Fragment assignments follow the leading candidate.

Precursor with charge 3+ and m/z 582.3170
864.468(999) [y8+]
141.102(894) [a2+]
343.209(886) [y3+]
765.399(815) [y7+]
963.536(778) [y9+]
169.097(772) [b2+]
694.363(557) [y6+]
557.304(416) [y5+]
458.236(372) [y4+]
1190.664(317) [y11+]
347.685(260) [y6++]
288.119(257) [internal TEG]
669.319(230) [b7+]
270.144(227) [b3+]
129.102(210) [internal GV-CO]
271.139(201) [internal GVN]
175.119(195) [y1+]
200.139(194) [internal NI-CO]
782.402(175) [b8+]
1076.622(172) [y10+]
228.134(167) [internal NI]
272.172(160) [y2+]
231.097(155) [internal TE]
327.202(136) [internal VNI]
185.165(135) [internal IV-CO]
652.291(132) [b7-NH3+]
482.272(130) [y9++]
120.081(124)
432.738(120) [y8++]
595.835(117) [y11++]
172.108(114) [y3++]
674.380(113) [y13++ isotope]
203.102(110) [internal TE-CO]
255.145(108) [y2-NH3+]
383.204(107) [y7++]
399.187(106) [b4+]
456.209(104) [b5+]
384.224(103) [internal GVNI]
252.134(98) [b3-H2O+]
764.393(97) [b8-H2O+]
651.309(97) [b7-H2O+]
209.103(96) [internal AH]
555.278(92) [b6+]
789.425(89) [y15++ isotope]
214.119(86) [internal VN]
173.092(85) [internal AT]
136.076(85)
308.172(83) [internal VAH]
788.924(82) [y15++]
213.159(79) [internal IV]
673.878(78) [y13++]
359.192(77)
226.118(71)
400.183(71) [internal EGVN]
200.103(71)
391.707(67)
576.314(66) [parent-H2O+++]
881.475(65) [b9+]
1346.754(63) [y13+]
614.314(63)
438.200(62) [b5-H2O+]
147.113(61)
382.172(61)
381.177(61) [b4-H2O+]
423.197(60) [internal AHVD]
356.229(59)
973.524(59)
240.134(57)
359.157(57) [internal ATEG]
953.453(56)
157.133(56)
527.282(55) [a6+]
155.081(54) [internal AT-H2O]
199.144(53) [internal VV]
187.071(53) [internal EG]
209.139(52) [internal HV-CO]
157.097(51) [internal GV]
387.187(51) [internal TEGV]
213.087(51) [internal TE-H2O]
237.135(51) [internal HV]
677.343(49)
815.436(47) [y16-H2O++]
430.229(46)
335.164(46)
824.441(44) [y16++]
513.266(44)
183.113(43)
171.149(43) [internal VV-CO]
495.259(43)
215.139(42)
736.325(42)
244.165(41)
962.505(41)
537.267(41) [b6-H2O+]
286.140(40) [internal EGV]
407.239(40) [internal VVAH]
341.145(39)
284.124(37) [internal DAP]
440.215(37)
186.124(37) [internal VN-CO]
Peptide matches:
1. PATEGVNIVVAHVDAPR, probability 0.99
Mods: none
Formula: C76H125N23O24
Theoretical neutral mass: 1743.9268 Da
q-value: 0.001
Protein match: M18 family aminopeptidase (lap, B5Y7J5)
Taxon: Coprothermobacter proteolyticus
Observed mass: 1743.929 Da

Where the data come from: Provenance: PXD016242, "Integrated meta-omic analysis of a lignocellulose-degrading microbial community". Recorded for this sample: organism: SEM1b microbial consortium (Ruminiclostridium thermocellum, Coprothermobacter proteolyticus, Methanothermobacter thermautotrophicus and others); material: cells from culture; medium: spruce cellulose medium; time: 23 h. enzyme=trypsin. Peptides were fragmented with HCD and the spectra were recorded on Q Exactive.